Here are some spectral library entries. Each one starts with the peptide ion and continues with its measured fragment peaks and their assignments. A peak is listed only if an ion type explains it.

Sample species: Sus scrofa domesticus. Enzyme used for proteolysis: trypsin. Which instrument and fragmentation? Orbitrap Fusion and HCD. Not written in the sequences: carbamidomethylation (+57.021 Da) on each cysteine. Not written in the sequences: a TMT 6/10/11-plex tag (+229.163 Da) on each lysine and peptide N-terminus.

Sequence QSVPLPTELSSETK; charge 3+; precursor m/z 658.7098
[171.113,7] internal PT-CO
[181.097,24] internal PT-H2O
[183.149,5] internal PL-CO
[199.108,8] internal PT
[211.144,4] internal PL
[230.170,40] tag ion
[310.140,23] internal PTE-H2O
[328.151,15] internal PTE
[358.229,10] b1
[376.276,34] y1
[427.250,4] b2-H2O
[445.261,24] b2
[477.324,41] y2
[516.335,12] a3
[526.319,9] b3-H2O
[544.330,82] b3
[588.356,4] y3-H2O
[606.366,17] y3
[641.382,14] b4
[675.388,5] y4-H2O
[693.398,30] y4
[726.471,16] a5
[754.466,100] b5
[762.420,7] y5-H2O
[780.430,42] y5
[893.513,9] y6
[1081.608,10] b8
Estimated confidence: 99%

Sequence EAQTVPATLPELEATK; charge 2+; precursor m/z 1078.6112
[227.102,6] internal PE
[230.170,67] tag ion
[270.144,10] internal PAT
[331.218,10] a1
[359.213,35] b1
[376.275,35] y1
[402.255,11] a2
[430.250,27] b2
[477.323,18] y2
[530.311,9] a3
[548.361,28] y3
[558.308,52] b3
[631.362,16] a4
[641.345,24] b4-H2O
[659.356,100] b4
[677.402,11] y4
[730.429,30] a5
[740.413,31] b5-H2O
[758.424,94] b5
[790.486,15] y5
[926.513,8] b7
[1016.581,60] y7
[1027.562,8] b8
[1028.562,9] b8 13C
[1069.609,6] p-H2O(2+)
[1070.107,8] p-NH3(2+)
[1140.644,7] b9
[1230.715,6] y9
[1398.802,42] y11
Estimated confidence: 99%